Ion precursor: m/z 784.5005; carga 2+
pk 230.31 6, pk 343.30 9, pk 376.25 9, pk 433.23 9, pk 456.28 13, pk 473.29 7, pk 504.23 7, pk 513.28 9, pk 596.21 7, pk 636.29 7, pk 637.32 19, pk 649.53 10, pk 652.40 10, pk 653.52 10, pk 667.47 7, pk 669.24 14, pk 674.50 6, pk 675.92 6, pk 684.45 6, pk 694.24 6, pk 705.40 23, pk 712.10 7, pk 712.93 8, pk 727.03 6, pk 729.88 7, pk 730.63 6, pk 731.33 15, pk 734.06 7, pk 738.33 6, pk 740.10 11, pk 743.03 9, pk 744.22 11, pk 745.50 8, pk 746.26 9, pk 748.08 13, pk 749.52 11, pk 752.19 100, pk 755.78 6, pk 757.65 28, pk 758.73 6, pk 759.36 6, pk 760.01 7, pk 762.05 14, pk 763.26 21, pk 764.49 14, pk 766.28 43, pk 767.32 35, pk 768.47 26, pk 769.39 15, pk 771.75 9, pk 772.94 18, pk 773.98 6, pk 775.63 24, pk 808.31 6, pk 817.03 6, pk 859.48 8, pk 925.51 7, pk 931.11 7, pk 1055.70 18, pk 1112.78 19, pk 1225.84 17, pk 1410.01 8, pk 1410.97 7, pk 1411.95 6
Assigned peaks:
* 376.25 = y1
* 433.23 = y2
* 504.23 = y3
* 674.50 = y4
* 1055.70 = y8
* 1112.78 = y9
* 1225.84 = y10
* 343.30 = b1
* 456.28 = b2
* 513.28 = b3
* 667.47 = b5
* 649.53 = b5-H2O
* 775.63 = prec-H2O++
Peptide matches:
#1 [TMT6plex]-ILGPGLNK[Acetyl]AGK[TMT6plex]: very high, 99%
Modified residues: a TMT 6/10/11-plex tag on the N-terminus, acetylation on K8 and a TMT 6/10/11-plex tag on K11
Chemical formula: C66[13C]8H128N16[15N]2O18
Error: +0.1 ppm
Share of listed intensity explained: 19%
Source protein: Large ribosomal subunit protein uL1 (RPL10A, P62906)
Precursor neutral mass: 1566.986 Da
Order not shown by the fragments: P4-G5, L6-N7

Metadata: Species of origin: Homo sapiens. Recorded for this sample: material: cells; health: high grade serous ovarian cancer; extract: acetyl-lysine peptide enrichment (acetylome); multiplexed conditions: cell line pairs (platinum-sensitive and resistant), carboplatin 8 h, 24 h or vehicle, plus bridge channel. Digested with trypsin. Run on Orbitrap Fusion, fragmented with CID. MS2 resolution: low (0.5 m/z tolerance).